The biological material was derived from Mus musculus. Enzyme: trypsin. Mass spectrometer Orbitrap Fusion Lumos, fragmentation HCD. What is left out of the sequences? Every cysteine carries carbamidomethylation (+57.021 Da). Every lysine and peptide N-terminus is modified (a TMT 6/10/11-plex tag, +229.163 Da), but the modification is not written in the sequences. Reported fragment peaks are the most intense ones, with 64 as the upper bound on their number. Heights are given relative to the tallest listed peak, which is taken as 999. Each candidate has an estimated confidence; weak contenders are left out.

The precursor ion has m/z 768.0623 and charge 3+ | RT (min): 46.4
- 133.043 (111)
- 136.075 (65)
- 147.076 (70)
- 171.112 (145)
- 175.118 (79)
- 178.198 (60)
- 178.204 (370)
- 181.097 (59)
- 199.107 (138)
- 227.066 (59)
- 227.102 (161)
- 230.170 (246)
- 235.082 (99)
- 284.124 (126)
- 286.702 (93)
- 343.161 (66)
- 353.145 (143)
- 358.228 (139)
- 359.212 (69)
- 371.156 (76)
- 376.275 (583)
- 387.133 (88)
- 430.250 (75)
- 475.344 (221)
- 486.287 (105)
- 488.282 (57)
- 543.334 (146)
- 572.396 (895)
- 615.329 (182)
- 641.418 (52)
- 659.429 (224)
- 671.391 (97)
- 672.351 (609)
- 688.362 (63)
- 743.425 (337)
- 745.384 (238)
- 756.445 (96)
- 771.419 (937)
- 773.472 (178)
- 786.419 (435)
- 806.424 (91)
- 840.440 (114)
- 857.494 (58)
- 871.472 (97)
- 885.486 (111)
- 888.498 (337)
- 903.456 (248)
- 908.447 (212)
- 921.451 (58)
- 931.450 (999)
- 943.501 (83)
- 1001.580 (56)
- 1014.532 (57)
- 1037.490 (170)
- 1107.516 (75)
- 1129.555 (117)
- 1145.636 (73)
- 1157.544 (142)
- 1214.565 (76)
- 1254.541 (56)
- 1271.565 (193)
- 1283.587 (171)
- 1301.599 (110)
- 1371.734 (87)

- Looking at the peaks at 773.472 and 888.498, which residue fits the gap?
  Delta = 115.026; match: aspartate (D) (residue mass 115.027).

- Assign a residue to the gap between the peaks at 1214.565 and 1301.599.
  Gap 87.034: serine (S), residue mass 87.032.

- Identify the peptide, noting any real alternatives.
  QQEGVCPEGSIDNSPVK [near certain, 99%]

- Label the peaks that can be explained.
  376.28 y1, 475.34 y2, 572.40 y3, 286.70 y3^2, 659.43 y4, 773.47 y5, 888.50 y6, 1001.58 y7, 1145.64 y9, 1371.73 y11, 358.23 b1, 486.29 b2, 615.33 b3, 672.35 b4, 771.42 b5, 931.45 b6, 1157.54 b8, 1214.57 b9, 1301.60 b10, 641.42 y4-H2O, 756.45 y5-NH3, 871.47 y6-NH3, 1283.59 b10-H2O, 743.43 a5, 903.46 a6, 1129.56 a8, 199.11 internal-PE-CO, 227.10 internal-PE, 284.12 internal-PEG, 343.16 internal-IDN, 371.16 internal-PEGS, 387.13 internal-CPE, 133.04 imm. C(cam), 230.17 whole tag